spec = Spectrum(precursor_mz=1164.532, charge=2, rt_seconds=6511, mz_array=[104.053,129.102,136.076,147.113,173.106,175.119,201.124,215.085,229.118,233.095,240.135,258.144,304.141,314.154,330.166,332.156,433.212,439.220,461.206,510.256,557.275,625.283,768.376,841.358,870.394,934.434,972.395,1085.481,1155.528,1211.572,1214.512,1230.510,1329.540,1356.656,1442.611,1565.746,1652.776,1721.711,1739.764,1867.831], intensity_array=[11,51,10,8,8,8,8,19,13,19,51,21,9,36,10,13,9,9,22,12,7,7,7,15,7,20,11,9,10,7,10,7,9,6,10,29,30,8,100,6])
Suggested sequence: MTVEKPAELDELMSEDAYEK (confidence 99%)
Mods: none
Chemical formula: C99H158N22O38S2
Calculated mass: 2327.0549 Da
From protein: Glycine cleavage system H protein, mitochondrial (GCSH, P11183)
Location: 138-157
Organism: Gallus gallus
Neutral mass: 2327.049 Da
Peak labels: 147.11 y1, 439.22 y3, 510.26 y4, 625.28 y5, 841.36 y7, 972.40 y8, 1085.48 y9, 1214.51 y10, 1329.54 y11, 1739.76 y15, 870.39 y15^2, 934.43 y16^2, 233.10 b2, 461.21 b4, 1356.66 b12, 129.10 y1-18, 258.14 y2-18, 215.09 b2-18, 314.15 b3-18, 433.21 a4, 1155.53 precursor-18^2, 201.12 int TV, 229.12 int VE, 330.17 int TVE, 104.05 immonium M, 136.08 immonium Y

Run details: Sample origin: Gallus gallus. Conditions of this sample: strain: specific-pathogen-free White Leghorn; material: spleen; time: 4 days post-infection. The proteins were cleaved with trypsin. Instrument: Q Exactive.